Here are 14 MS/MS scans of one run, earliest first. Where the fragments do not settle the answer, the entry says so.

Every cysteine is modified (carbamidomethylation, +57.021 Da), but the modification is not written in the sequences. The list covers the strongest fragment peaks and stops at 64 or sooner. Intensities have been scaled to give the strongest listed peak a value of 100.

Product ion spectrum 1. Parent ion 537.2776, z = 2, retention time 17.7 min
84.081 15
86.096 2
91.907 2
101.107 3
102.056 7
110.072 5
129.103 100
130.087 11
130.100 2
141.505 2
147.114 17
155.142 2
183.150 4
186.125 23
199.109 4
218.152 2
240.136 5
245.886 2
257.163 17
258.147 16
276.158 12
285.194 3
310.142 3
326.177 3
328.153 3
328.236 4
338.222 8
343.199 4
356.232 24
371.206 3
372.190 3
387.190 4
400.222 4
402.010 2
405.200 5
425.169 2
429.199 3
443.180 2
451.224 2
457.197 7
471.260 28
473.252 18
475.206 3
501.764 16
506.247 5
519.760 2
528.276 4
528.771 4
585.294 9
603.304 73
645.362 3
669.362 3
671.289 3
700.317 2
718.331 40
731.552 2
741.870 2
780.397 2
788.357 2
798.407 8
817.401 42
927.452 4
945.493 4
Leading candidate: AGKVDPTEEK, 0.99
Modified residues: none | Formula: C45H76N12O18 | Backbone bonds with an ion: 9 of 9 | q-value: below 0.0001
Peak labels:
84.081 15 K-NH3 immonium
86.096 2 ?
91.907 2 ?
101.107 3 K immonium
102.056 7 E immonium
110.072 5 ?
129.103 100 y1-H2O
130.087 11 y1-NH3
130.100 2 ?
141.505 2 ?
147.114 17 y1
155.142 2 ?
183.150 4 ?
186.125 23 int GK
199.109 4 int PT
218.152 2 ?
240.136 5 b3-NH3
245.886 2 ?
257.163 17 b3
258.147 16 y2-H2O
276.158 12 y2
285.194 3 int GKV
310.142 3 int PTE-H2O
326.177 3 b7-H2O 2+
328.153 3 int PTE
328.236 4 a4
338.222 8 b4-H2O
343.199 4 int KVD
356.232 24 b4
371.206 3 ?
372.190 3 ?
387.190 4 y3-H2O
400.222 4 int GKVD
402.010 2 ?
405.200 5 y3
425.169 2 ?
429.199 3 ?
443.180 2 int DPTE
451.224 2 ?
457.197 7 int PTEE
471.260 28 b5
473.252 18 y8 2+
475.206 3 ?
501.764 16 y9 2+
506.247 5 y4
519.760 2 ?
528.276 4 precursor-H2O 2+
528.771 4 precursor-NH3 2+
585.294 9 y5-H2O
603.304 73 y5
645.362 3 ?
669.362 3 b7
671.289 3 ?
700.317 2 y6-H2O
718.331 40 y6
731.552 2 ?
741.870 2 ?
780.397 2 b8-H2O
788.357 2 ?
798.407 8 b8
817.401 42 y7
927.452 4 b9
945.493 4 y8

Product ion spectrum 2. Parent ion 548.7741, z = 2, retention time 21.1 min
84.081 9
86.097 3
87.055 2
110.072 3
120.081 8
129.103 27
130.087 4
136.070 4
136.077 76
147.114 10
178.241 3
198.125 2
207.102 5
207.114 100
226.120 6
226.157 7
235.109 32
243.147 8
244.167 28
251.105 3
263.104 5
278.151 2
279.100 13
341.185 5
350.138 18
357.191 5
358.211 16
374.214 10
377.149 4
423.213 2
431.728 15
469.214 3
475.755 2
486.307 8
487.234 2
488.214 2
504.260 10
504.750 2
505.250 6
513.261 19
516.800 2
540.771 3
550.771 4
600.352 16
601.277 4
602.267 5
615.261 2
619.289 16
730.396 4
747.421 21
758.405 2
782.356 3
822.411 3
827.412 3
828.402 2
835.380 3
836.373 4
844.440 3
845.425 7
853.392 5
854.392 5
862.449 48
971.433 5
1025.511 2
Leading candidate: AYDFNKNPK, 0.99
Modified residues: none | Formula: C50H73N13O15 | Backbone bonds with an ion: 8 of 8 | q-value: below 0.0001
Peak labels:
84.081 9 K-NH3 immonium
86.097 3 ?
87.055 2 N immonium
110.072 3 ?
120.081 8 F immonium
129.103 27 y1-H2O
130.087 4 y1-NH3
136.070 4 ?
136.077 76 Y immonium
147.114 10 y1
178.241 3 ?
198.125 2 ?
207.102 5 ?
207.114 100 a2
226.120 6 ?
226.157 7 y2-H2O
235.109 32 b2
243.147 8 int NK
244.167 28 y2
251.105 3 int YD-CO
263.104 5 int DF
278.151 2 ?
279.100 13 int YD
341.185 5 y3-NH3
350.138 18 b3
357.191 5 int NKN
358.211 16 y3
374.214 10 y6 2+
377.149 4 int DFN
423.213 2 y7-NH3 2+
431.728 15 y7 2+
469.214 3 ?
475.755 2 ?
486.307 8 y4
487.234 2 ?
488.214 2 ?
504.260 10 y8-H2O 2+
504.750 2 y8-NH3 2+
505.250 6 ?
513.261 19 y8 2+
516.800 2 ?
540.771 3 ?
550.771 4 ?
600.352 16 y5
601.277 4 ?
602.267 5 ?
615.261 2 ?
619.289 16 ?
730.396 4 y6-NH3
747.421 21 y6
758.405 2 ?
782.356 3 ?
822.411 3 ?
827.412 3 ?
828.402 2 ?
835.380 3 b7-H2O
836.373 4 ?
844.440 3 y7-H2O
845.425 7 y7-NH3
853.392 5 b7
854.392 5 b7 13C
862.449 48 y7
971.433 5 ?
1025.511 2 y8

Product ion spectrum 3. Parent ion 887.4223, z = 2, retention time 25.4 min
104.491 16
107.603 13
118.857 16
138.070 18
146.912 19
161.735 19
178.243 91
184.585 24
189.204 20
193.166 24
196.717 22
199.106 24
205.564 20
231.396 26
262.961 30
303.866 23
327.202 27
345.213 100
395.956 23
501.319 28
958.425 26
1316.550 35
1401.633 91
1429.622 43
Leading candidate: RNPGGTCLNEGCIPTK, 0.60
Peak labels:
104.491 16 ?
107.603 13 ?
118.857 16 ?
138.070 18 ?
146.912 19 ?
161.735 19 ?
178.243 91 ?
184.585 24 ?
189.204 20 ?
193.166 24 ?
196.717 22 ?
199.106 24 ?
205.564 20 ?
231.396 26 ?
262.961 30 ?
303.866 23 ?
327.202 27 y3-H2O
345.213 100 y3
395.956 23 ?
501.319 28 ?
958.425 26 ?
1316.550 35 b12
1401.633 91 a13
1429.622 43 b13

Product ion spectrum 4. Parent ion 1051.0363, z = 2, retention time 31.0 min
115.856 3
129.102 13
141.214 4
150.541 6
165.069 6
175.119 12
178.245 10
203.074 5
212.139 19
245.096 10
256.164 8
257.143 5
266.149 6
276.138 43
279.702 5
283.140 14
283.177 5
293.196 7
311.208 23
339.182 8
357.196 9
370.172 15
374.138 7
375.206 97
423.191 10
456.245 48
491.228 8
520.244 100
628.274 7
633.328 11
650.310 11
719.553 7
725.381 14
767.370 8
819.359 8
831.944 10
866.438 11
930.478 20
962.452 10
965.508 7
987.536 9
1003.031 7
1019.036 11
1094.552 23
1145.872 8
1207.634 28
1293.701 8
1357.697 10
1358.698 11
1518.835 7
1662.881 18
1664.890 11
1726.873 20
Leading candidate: M[Oxidation]KVPANSPTAQVVEIPM[Oxidation]EK, 0.90
Modified residues: oxidation on M1 and oxidation on M17 | Formula: C90H153N23O30S2 | Backbone bonds with an ion: 6 of 18 | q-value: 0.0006
Peak labels:
115.856 3 ?
129.102 13 y1-H2O
141.214 4 ?
150.541 6 ?
165.069 6 ?
175.119 12 ?
178.245 10 ?
203.074 5 ?
212.139 19 b2-CH4SO
245.096 10 ?
256.164 8 ?
257.143 5 ?
266.149 6 ?
276.138 43 b2
279.702 5 ?
283.140 14 int PAN
283.177 5 ?
293.196 7 ?
311.208 23 b3-CH4SO
339.182 8 ?
357.196 9 b3-H2O
370.172 15 int PANS
374.138 7 int PM[Oxidation]E
375.206 97 b3
423.191 10 y3
456.245 48 y4-CH4SO
491.228 8 ?
520.244 100 y4
628.274 7 ?
633.328 11 y5
650.310 11 ?
719.553 7 ?
725.381 14 ?
767.370 8 ?
819.359 8 ?
831.944 10 ?
866.438 11 ?
930.478 20 ?
962.452 10 ?
965.508 7 ?
987.536 9 ?
1003.031 7 ?
1019.036 11 precursor-CH4SO 2+
1094.552 23 ?
1145.872 8 ?
1207.634 28 ?
1293.701 8 y12-CH4SO
1357.697 10 y12
1358.698 11 y12 13C
1518.835 7 ?
1662.881 18 y16-CH4SO
1664.890 11 ?
1726.873 20 y16

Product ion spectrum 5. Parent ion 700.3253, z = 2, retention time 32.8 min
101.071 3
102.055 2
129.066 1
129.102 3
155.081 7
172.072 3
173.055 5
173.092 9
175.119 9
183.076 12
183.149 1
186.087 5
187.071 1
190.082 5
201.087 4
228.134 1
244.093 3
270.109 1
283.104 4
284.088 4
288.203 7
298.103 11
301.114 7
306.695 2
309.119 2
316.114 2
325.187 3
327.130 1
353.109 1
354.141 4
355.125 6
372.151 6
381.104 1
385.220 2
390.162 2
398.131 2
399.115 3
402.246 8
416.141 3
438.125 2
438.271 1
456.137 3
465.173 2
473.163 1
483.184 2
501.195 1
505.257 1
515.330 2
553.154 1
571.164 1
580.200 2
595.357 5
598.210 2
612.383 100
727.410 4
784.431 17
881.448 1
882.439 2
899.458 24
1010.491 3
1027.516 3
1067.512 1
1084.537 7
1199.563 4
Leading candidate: EADGQDGDPLNIR, 0.99
Modified residues: none | Formula: C56H90N18O24 | Backbone bonds with an ion: 11 of 12 | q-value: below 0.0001
Peak labels:
101.071 3 Q immonium
102.055 2 a1
129.066 1 ?
129.102 3 ?
155.081 7 ?
172.072 3 ?
173.055 5 int DG
173.092 9 a2
175.119 9 y1
183.076 12 b2-H2O
183.149 1 ?
186.087 5 int GQ
187.071 1 int AD
190.082 5 ?
201.087 4 b2
228.134 1 int LN
244.093 3 int QD
270.109 1 int GDP
283.104 4 ?
284.088 4 ?
288.203 7 y2
298.103 11 b3-H2O
301.114 7 int DGQ
306.695 2 ?
309.119 2 ?
316.114 2 b3
325.187 3 int PLN
327.130 1 ?
353.109 1 ?
354.141 4 ?
355.125 6 b4-H2O
372.151 6 int ADGQ
381.104 1 ?
385.220 2 y3-NH3
390.162 2 ?
398.131 2 ?
399.115 3 ?
402.246 8 y3
416.141 3 int DGQD
438.125 2 ?
438.271 1 int PLNI
456.137 3 ?
465.173 2 ?
473.163 1 ?
483.184 2 b5-H2O
501.195 1 b5
505.257 1 y9-H2O 2+
515.330 2 y4
553.154 1 ?
571.164 1 ?
580.200 2 ?
595.357 5 y5-NH3
598.210 2 b6-H2O
612.383 100 y5
727.410 4 y6
784.431 17 y7
881.448 1 y8-H2O
882.439 2 y8-NH3
899.458 24 y8
1010.491 3 y9-NH3
1027.516 3 y9
1067.512 1 y10-NH3
1084.537 7 y10
1199.563 4 y11

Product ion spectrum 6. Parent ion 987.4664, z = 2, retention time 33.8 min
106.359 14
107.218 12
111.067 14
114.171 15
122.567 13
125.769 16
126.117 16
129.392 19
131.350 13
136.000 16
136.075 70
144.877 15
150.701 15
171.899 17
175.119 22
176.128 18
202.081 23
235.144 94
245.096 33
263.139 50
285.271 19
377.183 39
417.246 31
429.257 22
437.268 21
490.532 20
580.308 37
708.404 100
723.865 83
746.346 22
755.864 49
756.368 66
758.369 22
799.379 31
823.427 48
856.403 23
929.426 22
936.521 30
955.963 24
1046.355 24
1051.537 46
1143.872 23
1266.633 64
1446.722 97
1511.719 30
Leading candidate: YVNSPM[Oxidation]SQDIDKYIER, 0.99
Modified residues: oxidation on M6 | Formula: C85H132N22O30S | Backbone bonds with an ion: 11 of 15 | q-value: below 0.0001
Peak labels:
106.359 14 ?
107.218 12 ?
111.067 14 ?
114.171 15 ?
122.567 13 ?
125.769 16 ?
126.117 16 ?
129.392 19 ?
131.350 13 ?
136.000 16 ?
136.075 70 Y immonium
144.877 15 ?
150.701 15 ?
171.899 17 ?
175.119 22 y1
176.128 18 ?
202.081 23 int NS
235.144 94 a2
245.096 33 int PM[Oxidation]
263.139 50 b2
285.271 19 ?
377.183 39 b3
417.246 31 y3
429.257 22 ?
437.268 21 ?
490.532 20 ?
580.308 37 y4
708.404 100 y5
723.865 83 y12-CH4SO 2+
746.346 22 ?
755.864 49 y12 2+
756.368 66 y12 2+ 13C
758.369 22 ?
799.379 31 y13 2+
823.427 48 y6
856.403 23 y14 2+
929.426 22 ?
936.521 30 y7
955.963 24 ?
1046.355 24 ?
1051.537 46 y8
1143.872 23 ?
1266.633 64 y10
1446.722 97 y12-CH4SO
1511.719 30 ?

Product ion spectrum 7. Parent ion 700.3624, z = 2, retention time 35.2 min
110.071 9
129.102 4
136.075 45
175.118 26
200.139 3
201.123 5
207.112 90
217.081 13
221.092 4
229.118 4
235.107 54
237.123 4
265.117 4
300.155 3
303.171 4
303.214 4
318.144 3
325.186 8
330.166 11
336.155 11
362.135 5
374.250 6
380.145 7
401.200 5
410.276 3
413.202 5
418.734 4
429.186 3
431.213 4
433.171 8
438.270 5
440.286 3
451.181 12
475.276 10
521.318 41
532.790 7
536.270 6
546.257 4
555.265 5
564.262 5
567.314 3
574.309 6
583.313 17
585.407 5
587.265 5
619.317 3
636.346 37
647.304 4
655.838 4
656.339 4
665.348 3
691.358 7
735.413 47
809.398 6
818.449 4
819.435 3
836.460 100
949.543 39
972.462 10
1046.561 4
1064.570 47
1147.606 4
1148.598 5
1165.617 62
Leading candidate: AYTDLTVDFAKR, 0.99
Modified residues: none | Formula: C63H98N16O20 | Backbone bonds with an ion: 10 of 11 | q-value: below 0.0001 | Source protein: Phosphopantetheine adenylyltransferase (coaD, A0AAD1BGD0)
Peak labels:
110.071 9 ?
129.102 4 ?
136.075 45 Y immonium
175.118 26 y1
200.139 3 int AK
201.123 5 int TV
207.112 90 a2
217.081 13 int TD
221.092 4 ?
229.118 4 int DL
235.107 54 b2
237.123 4 int YT-CO
265.117 4 int YT
300.155 3 ?
303.171 4 ?
303.214 4 y2
318.144 3 b3-H2O
325.186 8 ?
330.166 11 int TDL
336.155 11 b3
362.135 5 int YTD-H2O
374.250 6 y3
380.145 7 int YTD
401.200 5 ?
410.276 3 ?
413.202 5 ?
418.734 4 y7 2+
429.186 3 ?
431.213 4 int TDLT
433.171 8 b4-H2O
438.270 5 ?
440.286 3 ?
451.181 12 b4
475.276 10 y8 2+
521.318 41 y4
532.790 7 y9 2+
536.270 6 a5
546.257 4 b5-H2O
555.265 5 ?
564.262 5 b5
567.314 3 ?
574.309 6 y10-H2O 2+
583.313 17 y10 2+
585.407 5 ?
587.265 5 ?
619.317 3 y5-NH3
636.346 37 y5
647.304 4 b6-H2O
655.838 4 y11-H2O 2+
656.339 4 y11-H2O 2+ 13C
665.348 3 ?
691.358 7 precursor-H2O 2+
735.413 47 y6
809.398 6 ?
818.449 4 y7-H2O
819.435 3 y7-NH3
836.460 100 y7
949.543 39 y8
972.462 10 ?
1046.561 4 y9-H2O
1064.570 47 y9
1147.606 4 y10-H2O
1148.598 5 y10-NH3
1165.617 62 y10

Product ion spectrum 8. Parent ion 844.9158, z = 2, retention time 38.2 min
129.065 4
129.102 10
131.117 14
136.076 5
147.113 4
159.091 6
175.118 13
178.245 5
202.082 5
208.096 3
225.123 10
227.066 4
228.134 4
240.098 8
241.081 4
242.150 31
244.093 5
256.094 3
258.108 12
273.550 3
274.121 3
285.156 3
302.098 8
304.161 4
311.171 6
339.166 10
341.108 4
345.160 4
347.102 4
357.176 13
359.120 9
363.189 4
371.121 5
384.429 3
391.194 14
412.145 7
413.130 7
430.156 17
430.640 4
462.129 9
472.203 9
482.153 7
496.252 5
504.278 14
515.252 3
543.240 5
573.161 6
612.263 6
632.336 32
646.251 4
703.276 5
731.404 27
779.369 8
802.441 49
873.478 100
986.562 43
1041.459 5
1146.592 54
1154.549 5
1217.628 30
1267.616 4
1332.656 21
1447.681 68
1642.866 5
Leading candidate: IQDDACIAAVQLSER, 0.99
Modified residues: only the fixed ones | Formula: C69H117N21O26S | Backbone bonds with an ion: 13 of 14 | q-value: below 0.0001 | Source protein: Chaperone protein ClpB (clpB, A0A2G9IGD8)
Peak labels:
129.065 4 ?
129.102 10 ?
131.117 14 ?
136.076 5 ?
147.113 4 ?
159.091 6 ?
175.118 13 y1
178.245 5 ?
202.082 5 ?
208.096 3 ?
225.123 10 b2-NH3
227.066 4 ?
228.134 4 int VQ
240.098 8 ?
241.081 4 ?
242.150 31 b2
244.093 5 int QD
256.094 3 ?
258.108 12 ?
273.550 3 ?
274.121 3 int CI
285.156 3 ?
302.098 8 int DDA
304.161 4 y2
311.171 6 ?
339.166 10 b3-H2O
341.108 4 ?
345.160 4 int ACI
347.102 4 int DAC
357.176 13 b3
359.120 9 int QDD
363.189 4 ?
371.121 5 ?
384.429 3 ?
391.194 14 y3
412.145 7 ?
413.130 7 ?
430.156 17 int QDDA
430.640 4 ?
462.129 9 int DDAC
472.203 9 b4
482.153 7 ?
496.252 5 ?
504.278 14 y4
515.252 3 ?
543.240 5 b5
573.161 6 ?
612.263 6 ?
632.336 32 y5
646.251 4 ?
703.276 5 b6
731.404 27 y6
779.369 8 y14-H2O 2+
802.441 49 y7
873.478 100 y8
986.562 43 y9
1041.459 5 ?
1146.592 54 y10
1154.549 5 ?
1217.628 30 y11
1267.616 4 ?
1332.656 21 y12
1447.681 68 y13
1642.866 5 ?

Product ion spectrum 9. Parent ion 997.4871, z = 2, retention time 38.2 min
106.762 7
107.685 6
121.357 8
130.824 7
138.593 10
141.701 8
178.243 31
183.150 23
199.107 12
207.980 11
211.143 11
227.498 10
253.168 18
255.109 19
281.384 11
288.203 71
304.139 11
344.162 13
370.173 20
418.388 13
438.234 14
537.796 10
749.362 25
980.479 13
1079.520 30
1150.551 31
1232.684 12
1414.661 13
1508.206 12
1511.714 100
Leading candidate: GSQPLPTYATTQSAGMDLR, 0.90
Modified residues: none | Formula: C84H136N24O30S | Backbone bonds with an ion: 7 of 18 | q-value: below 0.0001 | Source protein: Deoxyuridine 5'-triphosphate nucleotidohydrolase (dut, A0A2G9IHP0)
Peak labels:
106.762 7 ?
107.685 6 ?
121.357 8 ?
130.824 7 ?
138.593 10 ?
141.701 8 ?
178.243 31 ?
183.150 23 int PL-CO
199.107 12 int PT
207.980 11 ?
211.143 11 int PL
227.498 10 ?
253.168 18 ?
255.109 19 b3-H2O
281.384 11 ?
288.203 71 y2
304.139 11 ?
344.162 13 ?
370.173 20 b4
418.388 13 ?
438.234 14 ?
537.796 10 ?
749.362 25 y7
980.479 13 ?
1079.520 30 y10
1150.551 31 y11
1232.684 12 ?
1414.661 13 y13
1508.206 12 ?
1511.714 100 y14

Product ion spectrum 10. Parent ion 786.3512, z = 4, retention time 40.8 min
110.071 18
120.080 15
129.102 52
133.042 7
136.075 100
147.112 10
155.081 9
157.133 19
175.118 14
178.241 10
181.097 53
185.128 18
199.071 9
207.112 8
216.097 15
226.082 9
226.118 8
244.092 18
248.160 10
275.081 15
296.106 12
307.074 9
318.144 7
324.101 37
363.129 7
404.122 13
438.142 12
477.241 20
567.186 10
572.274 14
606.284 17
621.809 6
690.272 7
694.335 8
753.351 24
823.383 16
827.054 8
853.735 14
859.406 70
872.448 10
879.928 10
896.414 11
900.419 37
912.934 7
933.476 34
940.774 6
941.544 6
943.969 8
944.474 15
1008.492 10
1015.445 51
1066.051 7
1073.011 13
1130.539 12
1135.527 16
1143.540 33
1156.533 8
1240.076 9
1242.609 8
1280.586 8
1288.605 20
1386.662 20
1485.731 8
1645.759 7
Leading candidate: YCNEPGYNEEKLCVGSVKDFFESQSR, 0.99
Modified residues: only the fixed ones | Formula: C135H200N36O47S2 | Backbone bonds with an ion: 19 of 25 | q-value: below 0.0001
Peak labels:
110.071 18 ?
120.080 15 F immonium
129.102 52 ?
133.042 7 C(cam) immonium
136.075 100 Y immonium
147.112 10 ?
155.081 9 int PG
157.133 19 ?
175.118 14 y1
178.241 10 ?
181.097 53 ?
185.128 18 ?
199.071 9 ?
207.112 8 ?
216.097 15 int SQ
226.082 9 int NE-H2O
226.118 8 ?
244.092 18 int NE
248.160 10 ?
275.081 15 int CN
296.106 12 a2
307.074 9 ?
318.144 7 int PGY
324.101 37 b2
363.129 7 ?
404.122 13 int CNE
438.142 12 b3
477.241 20 y4
567.186 10 b4
572.274 14 y9 2+
606.284 17 y5
621.809 6 y10 2+
690.272 7 int PGYNEE
694.335 8 ?
753.351 24 y6
823.383 16 y14 2+
827.054 8 y21 3+
853.735 14 ?
859.406 70 y22 3+
872.448 10 ?
879.928 10 y15 2+
896.414 11 ?
900.419 37 y7
912.934 7 ?
933.476 34 ?
940.774 6 ?
941.544 6 ?
943.969 8 y16 2+
944.474 15 y16 2+ 13C
1008.492 10 y17 2+
1015.445 51 y8
1066.051 7 ?
1073.011 13 y18 2+
1130.539 12 ?
1135.527 16 ?
1143.540 33 y9
1156.533 8 ?
1240.076 9 y21 2+
1242.609 8 y10
1280.586 8 ?
1288.605 20 y22 2+
1386.662 20 y12
1485.731 8 y13
1645.759 7 y14

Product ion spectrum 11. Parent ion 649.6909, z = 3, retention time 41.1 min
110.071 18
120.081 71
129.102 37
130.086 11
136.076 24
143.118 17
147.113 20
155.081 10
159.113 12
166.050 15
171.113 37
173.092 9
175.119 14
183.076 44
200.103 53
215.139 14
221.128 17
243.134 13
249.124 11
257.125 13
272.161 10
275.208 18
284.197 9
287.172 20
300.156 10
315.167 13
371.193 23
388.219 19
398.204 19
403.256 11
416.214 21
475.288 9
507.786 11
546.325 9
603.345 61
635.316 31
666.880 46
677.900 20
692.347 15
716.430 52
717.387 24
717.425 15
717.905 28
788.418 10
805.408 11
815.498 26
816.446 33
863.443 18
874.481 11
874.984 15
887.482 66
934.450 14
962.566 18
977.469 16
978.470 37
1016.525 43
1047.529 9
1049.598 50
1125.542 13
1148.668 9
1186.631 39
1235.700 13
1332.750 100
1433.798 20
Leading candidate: AQGSGITPSVSFVLGAAEKK, 0.99
Modified residues: none | Formula: C86H143N23O28 | Backbone bonds with an ion: 15 of 19 | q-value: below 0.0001
Peak labels:
110.071 18 ?
120.081 71 F immonium
129.102 37 y1-H2O
130.086 11 y1-NH3
136.076 24 ?
143.118 17 int GI-CO
147.113 20 y1
155.081 10 ?
159.113 12 ?
166.050 15 ?
171.113 37 int GI
173.092 9 ?
175.119 14 ?
183.076 44 b2-NH3
200.103 53 b2
215.139 14 int IT
221.128 17 ?
243.134 13 ?
249.124 11 ?
257.125 13 b3
272.161 10 int GIT
275.208 18 y2
284.197 9 ?
287.172 20 ?
300.156 10 ?
315.167 13 int GSGI
371.193 23 int PSVS
388.219 19 ?
398.204 19 ?
403.256 11 ?
416.214 21 ?
475.288 9 y4
507.786 11 ?
546.325 9 y5
603.345 61 y6
635.316 31 ?
666.880 46 y13 2+
677.900 20 ?
692.347 15 ?
716.430 52 y7
717.387 24 ?
717.425 15 ?
717.905 28 ?
788.418 10 ?
805.408 11 ?
815.498 26 y8
816.446 33 ?
863.443 18 ?
874.481 11 y18 2+
874.984 15 y18 2+ 13C
887.482 66 ?
934.450 14 ?
962.566 18 y9
977.469 16 ?
978.470 37 ?
1016.525 43 ?
1047.529 9 ?
1049.598 50 y10
1125.542 13 ?
1148.668 9 y11
1186.631 39 ?
1235.700 13 y12
1332.750 100 y13
1433.798 20 y14

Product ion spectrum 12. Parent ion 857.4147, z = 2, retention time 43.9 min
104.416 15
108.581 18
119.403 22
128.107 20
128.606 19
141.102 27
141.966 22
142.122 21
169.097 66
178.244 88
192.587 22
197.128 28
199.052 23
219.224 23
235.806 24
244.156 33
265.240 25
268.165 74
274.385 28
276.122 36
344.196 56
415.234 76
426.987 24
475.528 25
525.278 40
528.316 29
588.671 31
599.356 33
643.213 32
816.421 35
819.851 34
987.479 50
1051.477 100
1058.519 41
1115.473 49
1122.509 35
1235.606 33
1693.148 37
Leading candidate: APVFIAPAM[Oxidation]DLDM[Oxidation]YK, 0.90
Modified residues: oxidation on M9 and oxidation on M13 | Formula: C78H120N16O23S2 | Backbone bonds with an ion: 5 of 14 | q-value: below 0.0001 | Source protein: Coenzyme A biosynthesis bifunctional protein CoaBC (coaBC, A0A424ZAJ4)
Peak labels:
104.416 15 ?
108.581 18 ?
119.403 22 ?
128.107 20 ?
128.606 19 ?
141.102 27 a2
141.966 22 ?
142.122 21 ?
169.097 66 b2
178.244 88 ?
192.587 22 ?
197.128 28 ?
199.052 23 ?
219.224 23 ?
235.806 24 ?
244.156 33 ?
265.240 25 ?
268.165 74 b3
274.385 28 ?
276.122 36 ?
344.196 56 int PVF
415.234 76 b4
426.987 24 ?
475.528 25 ?
525.278 40 ?
528.316 29 b5
588.671 31 ?
599.356 33 b6
643.213 32 ?
816.421 35 ?
819.851 34 ?
987.479 50 ?
1051.477 100 y9-CH4SO
1058.519 41 ?
1115.473 49 y9
1122.509 35 y10-CH4SO
1235.606 33 ?
1693.148 37 ?

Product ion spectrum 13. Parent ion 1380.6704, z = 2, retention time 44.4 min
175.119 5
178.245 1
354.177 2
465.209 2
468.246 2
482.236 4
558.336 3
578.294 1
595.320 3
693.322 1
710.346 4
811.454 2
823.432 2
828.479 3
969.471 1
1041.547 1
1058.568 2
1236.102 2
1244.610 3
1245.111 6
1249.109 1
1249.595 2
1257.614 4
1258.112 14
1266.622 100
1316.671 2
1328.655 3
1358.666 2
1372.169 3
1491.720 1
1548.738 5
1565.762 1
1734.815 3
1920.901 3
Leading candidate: IDPAANQIWWGYGTETENRGGLGVR, 0.90
Modified residues: none | Formula: C122H182N36O38 | Backbone bonds with an ion: 9 of 24 | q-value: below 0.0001
Peak labels:
175.119 5 y1
178.245 1 ?
354.177 2 int PAAN
465.209 2 ?
468.246 2 b5
482.236 4 int PAANQ
558.336 3 y6
578.294 1 ?
595.320 3 int PAANQI
693.322 1 b7-NH3
710.346 4 b7
811.454 2 y8-NH3
823.432 2 b8
828.479 3 y8
969.471 1 y17 2+
1041.547 1 y10-NH3
1058.568 2 y10
1236.102 2 ?
1244.610 3 ?
1245.111 6 ?
1249.109 1 ?
1249.595 2 ?
1257.614 4 y23-H2O 2+
1258.112 14 y23-NH3 2+
1266.622 100 y23 2+
1316.671 2 ?
1328.655 3 y13-NH3
1358.666 2 ?
1372.169 3 precursor-NH3 2+
1491.720 1 y14-NH3
1548.738 5 y15-NH3
1565.762 1 y15
1734.815 3 y16-NH3
1920.901 3 y17-NH3

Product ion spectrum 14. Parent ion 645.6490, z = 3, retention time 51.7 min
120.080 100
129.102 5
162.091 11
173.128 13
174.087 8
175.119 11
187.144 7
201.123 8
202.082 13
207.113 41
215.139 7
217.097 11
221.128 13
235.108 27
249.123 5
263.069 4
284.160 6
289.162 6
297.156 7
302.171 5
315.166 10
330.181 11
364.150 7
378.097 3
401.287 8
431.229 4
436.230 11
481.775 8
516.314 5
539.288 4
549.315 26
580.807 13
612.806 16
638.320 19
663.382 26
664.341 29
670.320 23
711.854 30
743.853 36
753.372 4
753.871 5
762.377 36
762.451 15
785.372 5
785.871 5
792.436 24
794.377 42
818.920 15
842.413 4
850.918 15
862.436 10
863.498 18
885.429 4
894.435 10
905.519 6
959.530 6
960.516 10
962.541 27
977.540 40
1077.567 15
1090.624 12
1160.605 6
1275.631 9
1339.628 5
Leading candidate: FSLTFDM[Oxidation]DGLKDLFNR, 0.99
Modified residues: oxidation on M7 | Formula: C87H131N21O27S | Backbone bonds with an ion: 15 of 15 | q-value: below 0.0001
Peak labels:
120.080 100 F immonium
129.102 5 ?
162.091 11 ?
173.128 13 int SL-CO
174.087 8 ?
175.119 11 y1
187.144 7 int LT-CO
201.123 8 int SL
202.082 13 ?
207.113 41 a2
215.139 7 int LT
217.097 11 b2-H2O
221.128 13 int TF-CO
235.108 27 b2
249.123 5 int TF
263.069 4 int DM[Oxidation]
284.160 6 int SLT-H2O
289.162 6 y2
297.156 7 ?
302.171 5 int SLT
315.166 10 ?
330.181 11 b3-H2O
364.150 7 int TFD
378.097 3 int DM[Oxidation]D
401.287 8 ?
431.229 4 b4-H2O
436.230 11 y3
481.775 8 y8 2+
516.314 5 ?
539.288 4 y9 2+
549.315 26 y4
580.807 13 y10-CH4SO 2+
612.806 16 y10 2+
638.320 19 y11-CH4SO 2+
663.382 26 ?
664.341 29 y5
670.320 23 y11 2+
711.854 30 y12-CH4SO 2+
743.853 36 y12 2+
753.372 4 ?
753.871 5 ?
762.377 36 y13-CH4SO 2+
762.451 15 ?
785.372 5 y13-H2O 2+
785.871 5 y13-NH3 2+
792.436 24 y6
794.377 42 y13 2+
818.920 15 y14-CH4SO 2+
842.413 4 y14-NH3 2+
850.918 15 y14 2+
862.436 10 y15-CH4SO 2+
863.498 18 ?
885.429 4 y15-H2O 2+
894.435 10 y15 2+
905.519 6 y7
959.530 6 ?
960.516 10 ?
962.541 27 y8
977.540 40 ?
1077.567 15 y9
1090.624 12 ?
1160.605 6 y10-CH4SO
1275.631 9 y11-CH4SO
1339.628 5 y11
Probably co-isolated: NSLNTVFDLLR (2+, m/z 646.35): b2 202.082, b3 315.166, y3 401.287, y4 516.314, y5 663.382, y6 762.451, y7 863.498, y8 977.540, y9 1090.624

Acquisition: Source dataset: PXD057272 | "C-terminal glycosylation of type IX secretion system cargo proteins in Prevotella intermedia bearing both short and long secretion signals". Material from Prevotella intermedia ATCC 25611 = DSM 20706 was analysed. Recorded for this sample: strain: ATCC 25611; medium: brain-heart infusion and tryptic soy broth with hemin, vitamin K and cysteine; time: 24 h growth. Enzyme: trypsin. These spectra were measured on Orbitrap Fusion Lumos.